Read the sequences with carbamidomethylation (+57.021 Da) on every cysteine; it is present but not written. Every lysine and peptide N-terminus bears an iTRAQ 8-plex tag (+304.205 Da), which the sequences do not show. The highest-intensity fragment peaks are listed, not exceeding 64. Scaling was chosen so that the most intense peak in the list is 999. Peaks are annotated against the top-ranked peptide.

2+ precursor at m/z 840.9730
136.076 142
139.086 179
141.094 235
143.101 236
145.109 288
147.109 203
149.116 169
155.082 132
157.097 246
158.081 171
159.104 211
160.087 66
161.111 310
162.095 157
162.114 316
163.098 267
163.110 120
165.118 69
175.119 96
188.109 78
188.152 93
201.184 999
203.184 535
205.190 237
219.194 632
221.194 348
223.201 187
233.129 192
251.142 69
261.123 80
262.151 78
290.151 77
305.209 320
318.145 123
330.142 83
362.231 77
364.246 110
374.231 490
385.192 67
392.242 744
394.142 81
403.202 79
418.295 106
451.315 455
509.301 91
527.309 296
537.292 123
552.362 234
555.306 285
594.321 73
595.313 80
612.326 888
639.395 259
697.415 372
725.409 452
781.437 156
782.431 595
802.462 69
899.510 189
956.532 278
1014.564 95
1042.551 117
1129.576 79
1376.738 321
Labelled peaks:
451.315  y1
552.362  y2
639.395  y3
802.462  y4
899.510  y5
956.532  y6
392.242  b1
555.306  b2
612.326  b3
725.409  b4
782.431  b5
1042.551  b7
1129.576  b8
537.292  b2-H2O
594.321  b3-H2O
364.246  a1
527.309  a2
697.415  a4
318.145  GPY internal
136.076  immonium Y
305.209  intact tag
Best match: SYGLGPYSTK
ID confidence: confident
Runners-up: none
Modified residues: only the fixed ones
Elemental formula: C63[13C]14H121N17[15N]2O22
Calculated mass: 1679.9344 Da
Error: -1.8 ppm
Matched intensity: 41%
Bonds covered: 9 of 9
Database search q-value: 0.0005
Protein match: AAA+ ATPase domain-containing protein (PHATR_28219, B5Y3S3)
Residues: 36-45
Organism: Phaeodactylum tricornutum
Observed mass: 1679.931 Da
Order taken from the database: none

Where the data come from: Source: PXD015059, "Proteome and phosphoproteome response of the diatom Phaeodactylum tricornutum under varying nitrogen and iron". The sample was obtained from Phaeodactylum tricornutum. The sample: material: cells. Enzyme: trypsin. Measured on LTQ Orbitrap Velos.